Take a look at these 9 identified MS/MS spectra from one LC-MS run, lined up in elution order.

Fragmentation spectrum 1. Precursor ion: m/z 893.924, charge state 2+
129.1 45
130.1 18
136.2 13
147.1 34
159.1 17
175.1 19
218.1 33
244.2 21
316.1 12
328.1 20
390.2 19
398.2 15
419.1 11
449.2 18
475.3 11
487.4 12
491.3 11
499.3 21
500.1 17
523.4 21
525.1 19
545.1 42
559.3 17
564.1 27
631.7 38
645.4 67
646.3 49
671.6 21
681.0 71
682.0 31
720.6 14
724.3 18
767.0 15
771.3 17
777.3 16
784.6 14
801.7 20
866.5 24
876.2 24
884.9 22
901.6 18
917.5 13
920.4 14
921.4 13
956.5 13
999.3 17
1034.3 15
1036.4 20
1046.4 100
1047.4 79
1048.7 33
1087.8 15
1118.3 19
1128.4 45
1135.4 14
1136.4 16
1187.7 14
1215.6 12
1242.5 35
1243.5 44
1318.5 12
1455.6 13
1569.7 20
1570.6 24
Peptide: SRGFGFVTFENPDDAK
Reliability: firm
Modifications: none
Formula: C80H115N21O26
Residues the ladder does not order: S1-R2, G3-F6, T8-F9, P12-D14
Fragment annotation: 129.1 -> y1-18, 147.1 -> y1, 218.1 -> y2, 244.2 -> b2, 316.1 -> y3-17, 487.4 -> b5-18, 545.1 -> y5, 771.3 -> y7-17, 884.9 -> precursor-18^2, 999.3 -> b9, 1036.4 -> y9, 1128.4 -> b10, 1135.4 -> y10, 1242.5 -> b11, 1569.7 -> b14, 1570.6 -> b14+i

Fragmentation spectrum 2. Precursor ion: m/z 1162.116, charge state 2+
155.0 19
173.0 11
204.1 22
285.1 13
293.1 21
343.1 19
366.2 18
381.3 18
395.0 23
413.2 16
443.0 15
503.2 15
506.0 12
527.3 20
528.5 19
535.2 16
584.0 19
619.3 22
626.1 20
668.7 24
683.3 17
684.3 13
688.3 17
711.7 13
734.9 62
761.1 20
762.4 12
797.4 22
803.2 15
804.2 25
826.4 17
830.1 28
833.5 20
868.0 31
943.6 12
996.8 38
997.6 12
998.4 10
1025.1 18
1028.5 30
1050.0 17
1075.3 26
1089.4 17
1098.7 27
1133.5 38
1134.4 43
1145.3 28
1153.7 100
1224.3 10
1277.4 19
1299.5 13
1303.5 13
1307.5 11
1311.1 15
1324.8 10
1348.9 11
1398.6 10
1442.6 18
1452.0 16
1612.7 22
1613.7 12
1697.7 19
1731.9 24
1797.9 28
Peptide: RVVISAPSADAPMFVVGVNHEK
Reliability: good
Modifications: none
Formula: C103H167N29O30S
Residues the ladder does not order: R1-D10, A11-M13, F14-V16, G17-V18, H20-K22
Fragment annotation: 413.2 -> y3, 527.3 -> y4, 626.1 -> y5 or b6, 683.3 -> y6, 996.8 -> b10, 997.6 -> b10+i, 1028.5 -> y9, 1442.6 -> y13 or b14, 1697.7 -> y16 or b17

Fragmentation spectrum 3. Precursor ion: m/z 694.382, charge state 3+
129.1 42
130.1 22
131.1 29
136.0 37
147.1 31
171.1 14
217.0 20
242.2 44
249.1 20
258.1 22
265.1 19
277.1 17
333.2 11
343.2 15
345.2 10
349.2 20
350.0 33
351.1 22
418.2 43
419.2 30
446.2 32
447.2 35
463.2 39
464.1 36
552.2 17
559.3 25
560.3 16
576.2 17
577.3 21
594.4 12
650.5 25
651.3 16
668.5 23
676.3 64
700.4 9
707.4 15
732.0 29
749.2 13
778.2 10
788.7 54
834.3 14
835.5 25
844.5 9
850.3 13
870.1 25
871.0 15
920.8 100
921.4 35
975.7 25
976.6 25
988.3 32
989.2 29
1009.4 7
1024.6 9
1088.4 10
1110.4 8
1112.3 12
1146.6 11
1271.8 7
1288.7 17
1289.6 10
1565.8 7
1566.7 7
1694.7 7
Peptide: IQTYLQSTRPIIDLYEK
Reliability: firm
Modifications: none
Formula: C95H153N23O29
Residues the ladder does not order: I1-Q2, Q6-S7, R9-P10, I11-D13, L14-E16
Fragment annotation: 129.1 -> y1-18, 136.0 -> imm(Y), 147.1 -> y1, 242.2 -> b2, 258.1 -> y2-18, 343.2 -> b3, 447.2 -> y7^2, 552.2 -> y4, 732.0 -> y12^2, 788.7 -> y13^2, 834.3 -> b7, 870.1 -> y14^2, 920.8 -> y15^2, 975.7 -> y16-18^2, 1146.6 -> y9

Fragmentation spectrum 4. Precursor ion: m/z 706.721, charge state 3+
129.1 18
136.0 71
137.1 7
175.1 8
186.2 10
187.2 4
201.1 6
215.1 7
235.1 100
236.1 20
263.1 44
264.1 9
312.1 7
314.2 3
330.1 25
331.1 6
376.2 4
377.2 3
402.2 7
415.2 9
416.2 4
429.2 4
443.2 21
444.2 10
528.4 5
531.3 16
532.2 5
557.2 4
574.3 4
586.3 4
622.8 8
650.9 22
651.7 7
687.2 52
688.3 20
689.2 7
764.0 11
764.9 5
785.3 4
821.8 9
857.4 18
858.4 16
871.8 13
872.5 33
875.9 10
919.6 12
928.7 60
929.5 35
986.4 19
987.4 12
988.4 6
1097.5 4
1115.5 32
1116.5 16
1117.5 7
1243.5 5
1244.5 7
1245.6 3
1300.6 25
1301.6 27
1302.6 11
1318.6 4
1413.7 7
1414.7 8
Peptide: YVLTDIIGKEEGIGVENLR
Reliability: firm
Modifications: none
Formula: C94H156N24O31
Protein: acetyl-CoA carboxylase (LOC108715603, A0A1L8HZX3)
Species: Xenopus laevis
Residues the ladder does not order: Y1-V2, G14-V15, N17-L18
Fragment annotation: 136.0 -> imm(Y), 175.1 -> y1, 235.1 -> a2, 263.1 -> b2, 376.2 -> b3, 402.2 -> y3, 415.2 -> y11^3, 429.2 -> y8^2, 531.3 -> y4, 532.2 -> y4+i, 574.3 -> b5-18, 650.9 -> y12^2 or b12-18^2, 687.2 -> y6, 688.3 -> y6+i, 764.0 -> y14^2, 785.3 -> b15-18^2, 821.8 -> y15^2, 857.4 -> y8, 871.8 -> y16^2, 919.6 -> y17-18^2, 928.7 -> y17^2, 986.4 -> y9, 987.4 -> y9+i, 1097.5 -> y10-18, 1115.5 -> y10, 1116.5 -> y10+i, 1244.5 -> b11-17, 1245.6 -> b11-17+i, 1300.6 -> y12, 1301.6 -> b12-17, 1302.6 -> b12-17+i, 1318.6 -> b12

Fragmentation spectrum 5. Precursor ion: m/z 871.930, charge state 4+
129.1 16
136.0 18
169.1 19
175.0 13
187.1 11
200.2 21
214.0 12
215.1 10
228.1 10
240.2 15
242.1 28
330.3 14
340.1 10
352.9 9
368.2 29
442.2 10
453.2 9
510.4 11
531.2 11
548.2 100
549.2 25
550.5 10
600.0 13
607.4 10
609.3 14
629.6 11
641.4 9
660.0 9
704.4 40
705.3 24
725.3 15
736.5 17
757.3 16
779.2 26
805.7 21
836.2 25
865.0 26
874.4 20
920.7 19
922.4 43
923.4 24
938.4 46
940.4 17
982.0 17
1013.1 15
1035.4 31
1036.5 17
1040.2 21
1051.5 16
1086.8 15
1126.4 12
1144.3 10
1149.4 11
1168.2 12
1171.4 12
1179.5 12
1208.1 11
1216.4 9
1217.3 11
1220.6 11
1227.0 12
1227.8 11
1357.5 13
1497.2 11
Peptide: LQVEHPCTEMICDVNLPAAQLQISM(ox)GVPLYR
Reliability: good
Modifications: oxidation on M25
Formula: C151H246N40O46S4
Protein: acetyl-CoA carboxylase (LOC108715603, A0A1L8HZX3)
Species: Xenopus laevis
Residues the ladder does not order: L1-Q2, V3-H5, P6-I11, C12-L21, S24-V27, P28-Y30
Fragment annotation: 136.0 -> imm(Y), 175.0 -> y1, 214.0 -> a2, 242.1 -> b2, 352.9 -> b6^2 or y6^2, 442.2 -> a4, 453.2 -> b4-17, 531.2 -> y4-17, 548.2 -> y4, 549.2 -> y4+i, 607.4 -> b5, 641.4 -> b11^2, 704.4 -> y6 or b6, 938.4 -> y8, 1051.5 -> y9, 1179.5 -> y10

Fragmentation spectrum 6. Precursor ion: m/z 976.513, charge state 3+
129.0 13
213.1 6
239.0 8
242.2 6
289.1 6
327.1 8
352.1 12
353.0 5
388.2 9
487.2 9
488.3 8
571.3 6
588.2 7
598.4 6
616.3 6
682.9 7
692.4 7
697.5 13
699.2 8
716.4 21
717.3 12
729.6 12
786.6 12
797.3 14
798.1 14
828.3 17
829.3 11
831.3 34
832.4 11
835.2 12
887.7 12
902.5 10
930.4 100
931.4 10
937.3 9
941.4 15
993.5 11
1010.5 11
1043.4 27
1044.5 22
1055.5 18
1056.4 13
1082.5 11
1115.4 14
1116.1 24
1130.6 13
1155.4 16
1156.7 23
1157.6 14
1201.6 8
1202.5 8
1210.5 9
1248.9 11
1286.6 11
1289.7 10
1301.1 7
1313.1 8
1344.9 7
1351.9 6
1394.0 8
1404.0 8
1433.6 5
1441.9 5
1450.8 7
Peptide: THLYTLVLNPDNNFEILVDQTVVNR
Reliability: firm
Modifications: none
Formula: C131H207N35O41
Protein: Calnexin (canx.S, Q7ZXJ1)
Species: Xenopus laevis
Residues the ladder does not order: T1-H2, Y4-T5, L6-V7, P10-I16, N24-R25
Fragment annotation: 239.0 -> b2, 289.1 -> y2, 352.1 -> b3, 388.2 -> y3, 487.2 -> y4, 571.3 -> y5-17, 588.2 -> y5, 616.3 -> b5, 699.2 -> y6-17, 716.4 -> y6, 717.3 -> y6+i, 828.3 -> b7, 829.3 -> b7+i, 831.3 -> y7, 832.4 -> y7+i, 930.4 -> y8, 931.4 -> y8+i, 941.4 -> b8, 1043.4 -> y9, 1044.5 -> y9+i, 1055.5 -> b9, 1056.4 -> b9+i, 1156.7 -> y10 or y20^2

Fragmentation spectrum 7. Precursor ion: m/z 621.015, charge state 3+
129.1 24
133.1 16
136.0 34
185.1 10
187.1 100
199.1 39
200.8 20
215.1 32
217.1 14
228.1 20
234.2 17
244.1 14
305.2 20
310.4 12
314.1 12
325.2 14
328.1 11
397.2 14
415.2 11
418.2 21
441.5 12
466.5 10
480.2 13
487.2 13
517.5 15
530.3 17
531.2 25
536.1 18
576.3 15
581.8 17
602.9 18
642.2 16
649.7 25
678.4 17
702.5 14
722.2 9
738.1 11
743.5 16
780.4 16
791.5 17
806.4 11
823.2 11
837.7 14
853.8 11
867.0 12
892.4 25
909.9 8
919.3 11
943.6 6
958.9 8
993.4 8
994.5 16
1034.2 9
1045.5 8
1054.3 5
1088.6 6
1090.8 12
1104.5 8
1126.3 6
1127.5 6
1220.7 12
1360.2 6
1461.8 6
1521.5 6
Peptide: TLAELNPETTLFIIASK
Reliability: firm
Modifications: none
Formula: C85H141N19O27
Protein: Glucose-6-phosphate isomerase (gpi.S, Q6GP33)
Species: Xenopus laevis
Residues the ladder does not order: T1-L2, A3-E4, L5-N6, P7-E8, S16-K17
Fragment annotation: 129.1 -> y1-18, 187.1 -> a2, 199.1 -> b4-18^2, 215.1 -> b2, 217.1 -> y2-17, 234.2 -> y2, 305.2 -> y3, 397.2 -> b4-18, 415.2 -> b4, 418.2 -> y4, 531.2 -> y5, 536.1 -> b10^2, 642.2 -> b6, 678.4 -> y6, 791.5 -> y7, 892.4 -> y8, 993.4 -> y9

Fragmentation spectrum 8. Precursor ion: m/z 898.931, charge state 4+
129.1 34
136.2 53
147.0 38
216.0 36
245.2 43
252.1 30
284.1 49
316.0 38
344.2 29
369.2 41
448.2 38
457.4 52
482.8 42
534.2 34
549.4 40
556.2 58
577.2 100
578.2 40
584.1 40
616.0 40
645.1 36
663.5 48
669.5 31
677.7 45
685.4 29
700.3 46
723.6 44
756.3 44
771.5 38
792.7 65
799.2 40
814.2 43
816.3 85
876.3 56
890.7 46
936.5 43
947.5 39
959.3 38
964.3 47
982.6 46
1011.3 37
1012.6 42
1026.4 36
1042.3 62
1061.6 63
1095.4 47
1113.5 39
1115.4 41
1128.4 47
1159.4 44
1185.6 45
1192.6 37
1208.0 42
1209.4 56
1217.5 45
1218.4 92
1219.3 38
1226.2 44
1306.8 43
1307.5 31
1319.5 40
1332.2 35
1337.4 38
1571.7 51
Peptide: IGYNPATVPFVPISGWHGDNMLEASTNM(ox)PWFK
Reliability: good
Modifications: oxidation on M28
Formula: C166H238N40O46S2
Residues the ladder does not order: I1-N4, P5-V8, P9-V11, P12-I13, S14-L22, E23-A24, S25-M28, P29-F31
Fragment annotation: 136.2 -> imm(Y), 147.0 -> y1, 448.2 -> b4, 577.2 -> y4, 578.2 -> y4+i, 685.4 -> b13^2, 816.3 -> b8, 947.5 -> y16^2 or b18^2, 1026.4 -> y8, 1159.4 -> b11, 1217.5 -> y21^2, 1226.2 -> y10

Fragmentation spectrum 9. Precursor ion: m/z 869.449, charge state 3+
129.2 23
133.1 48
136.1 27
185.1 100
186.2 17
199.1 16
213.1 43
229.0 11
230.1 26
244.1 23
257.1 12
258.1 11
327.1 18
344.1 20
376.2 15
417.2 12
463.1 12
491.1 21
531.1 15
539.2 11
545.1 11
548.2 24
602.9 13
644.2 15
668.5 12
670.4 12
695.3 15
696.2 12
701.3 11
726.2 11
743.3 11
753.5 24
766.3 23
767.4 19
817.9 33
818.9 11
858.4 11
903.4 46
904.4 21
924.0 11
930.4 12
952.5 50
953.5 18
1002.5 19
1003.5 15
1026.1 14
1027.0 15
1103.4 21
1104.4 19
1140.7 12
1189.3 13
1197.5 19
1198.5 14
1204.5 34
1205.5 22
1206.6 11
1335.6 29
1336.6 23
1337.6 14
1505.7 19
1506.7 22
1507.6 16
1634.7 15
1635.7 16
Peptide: VINDNFGIVEGLMTTVHAFTATQK
Reliability: firm
Modifications: none
Formula: C116H184N30O36S
Residues the ladder does not order: V1-I2, D4-N5, I8-V9, G11-L12, T20-A21, T22-K24
Fragment annotation: 185.1 -> a2, 213.1 -> b2, 257.1 -> y2-18, 327.1 -> b3, 376.2 -> y3, 539.2 -> b5-17, 548.2 -> y5, 602.9 -> y11^2, 668.5 -> y12^2, 695.3 -> y6, 743.3 -> b14-18^2 or b7-17, 753.5 -> y14^2, 766.3 -> y7, 817.9 -> y15^2, 858.4 -> y16-18^2, 903.4 -> y8, 904.4 -> y8+i, 924.0 -> y17^2, 952.5 -> y18^2, 1002.5 -> y9, 1003.5 -> y9+i, 1026.1 -> y19^2, 1103.4 -> y10, 1140.7 -> y21^2, 1197.5 -> y22^2, 1204.5 -> y11, 1205.5 -> y11+i, 1335.6 -> y12, 1336.6 -> y12+i, 1505.7 -> y14, 1634.7 -> y15, 1635.7 -> y15+i

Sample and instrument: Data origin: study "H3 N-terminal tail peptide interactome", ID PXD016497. Organism(s): Xenopus laevis. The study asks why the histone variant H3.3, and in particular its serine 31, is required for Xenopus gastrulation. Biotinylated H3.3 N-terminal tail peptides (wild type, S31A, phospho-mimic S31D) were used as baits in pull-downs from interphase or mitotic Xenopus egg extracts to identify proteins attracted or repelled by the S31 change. Sample details: material: egg extract; extract: biotinylated H3.3 N-terminal tail peptide pull-down, streptavidin beads. Protein digestion was performed with trypsin. MS instrument: Orbitrap Fusion | fragmentation: HCD. Fragment tolerance: 0.5 m/z.